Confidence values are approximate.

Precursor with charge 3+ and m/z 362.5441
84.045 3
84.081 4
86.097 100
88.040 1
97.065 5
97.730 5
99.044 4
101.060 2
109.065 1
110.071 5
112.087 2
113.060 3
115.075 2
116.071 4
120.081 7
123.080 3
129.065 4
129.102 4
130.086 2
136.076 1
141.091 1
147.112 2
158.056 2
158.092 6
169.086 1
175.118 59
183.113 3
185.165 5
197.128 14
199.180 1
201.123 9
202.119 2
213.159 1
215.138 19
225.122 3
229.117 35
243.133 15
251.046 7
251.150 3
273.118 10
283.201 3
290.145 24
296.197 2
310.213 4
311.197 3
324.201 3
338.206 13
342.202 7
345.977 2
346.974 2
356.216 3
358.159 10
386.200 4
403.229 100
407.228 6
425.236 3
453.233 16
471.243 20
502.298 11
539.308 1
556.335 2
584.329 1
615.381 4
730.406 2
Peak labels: 403.229: y3, 86.097: imm L/I, 175.118: y1, 229.117: internal ID, 290.145: y2, 471.243: b4, 215.138: a2, 453.233: b4-H2O, 243.133: b2, 338.206: b3-H2O, 502.298: y4, 273.118: y2-NH3, 201.123: internal ID-CO, 342.202: internal IID, 158.092: y1-NH3, 185.165: internal LV-CO, 386.200: y3-NH3, 615.381: y5, 356.216: b3, 225.122: b2-H2O, 84.045: imm E-H2O, 202.119: y3^2+, 112.087: imm R-NH3, 730.406: y6, 556.335: a5, 213.159: internal LV, 88.040: imm D, 584.329: b5
Proposed peptides: {"EIIDLVLDR": "firm, 99%"}
Mods: none
Chemical formula: C48H84N12O16
Matched intensity: 79%
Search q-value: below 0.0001

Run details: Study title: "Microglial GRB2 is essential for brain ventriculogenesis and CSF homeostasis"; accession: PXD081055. The sample was prepared from Mus musculus. Conditions of this sample: material: whole brain; genotype: wild type (Grb2 fl/fl control). Digestion protease: trypsin. Tandem mass spectra were obtained on Q Exactive Plus by means of HCD fragmentation.